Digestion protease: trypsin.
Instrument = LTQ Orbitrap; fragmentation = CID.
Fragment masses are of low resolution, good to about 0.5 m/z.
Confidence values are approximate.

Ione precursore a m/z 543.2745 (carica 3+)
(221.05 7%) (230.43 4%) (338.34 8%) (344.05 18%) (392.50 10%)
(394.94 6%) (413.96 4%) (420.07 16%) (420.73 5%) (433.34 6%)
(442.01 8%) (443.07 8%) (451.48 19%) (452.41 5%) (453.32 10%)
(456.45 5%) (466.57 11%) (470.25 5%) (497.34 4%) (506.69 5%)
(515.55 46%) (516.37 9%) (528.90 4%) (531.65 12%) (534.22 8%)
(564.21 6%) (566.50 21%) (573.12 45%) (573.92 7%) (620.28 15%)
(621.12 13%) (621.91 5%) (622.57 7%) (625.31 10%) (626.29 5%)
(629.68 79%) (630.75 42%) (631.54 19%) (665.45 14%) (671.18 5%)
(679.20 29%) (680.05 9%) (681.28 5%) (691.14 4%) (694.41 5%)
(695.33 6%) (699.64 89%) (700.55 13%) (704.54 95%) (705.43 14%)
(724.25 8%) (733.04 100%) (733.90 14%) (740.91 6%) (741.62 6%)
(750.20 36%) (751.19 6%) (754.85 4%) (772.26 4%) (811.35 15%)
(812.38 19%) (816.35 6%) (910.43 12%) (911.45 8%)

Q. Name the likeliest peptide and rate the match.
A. YGFETVIEMDKAPK
Confidence in the match: 0.99

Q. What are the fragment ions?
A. 466.57 y8++, 515.55 y9++, 566.50 y10++, 704.54 y12++, 733.04 y13++, 221.05 b2, 497.34 b4

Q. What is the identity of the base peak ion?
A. At m/z 733.04: y13++, corresponding to the last 13 residues (GFETVIEMDKAPK), charge 2+.

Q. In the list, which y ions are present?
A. y8, y9, y10, y12 and y13.

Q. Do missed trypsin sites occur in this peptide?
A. 1 in total, after K11.

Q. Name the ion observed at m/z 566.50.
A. At m/z 566.50: y10++, corresponding to the last 10 residues (TVIEMDKAPK), charge 2+.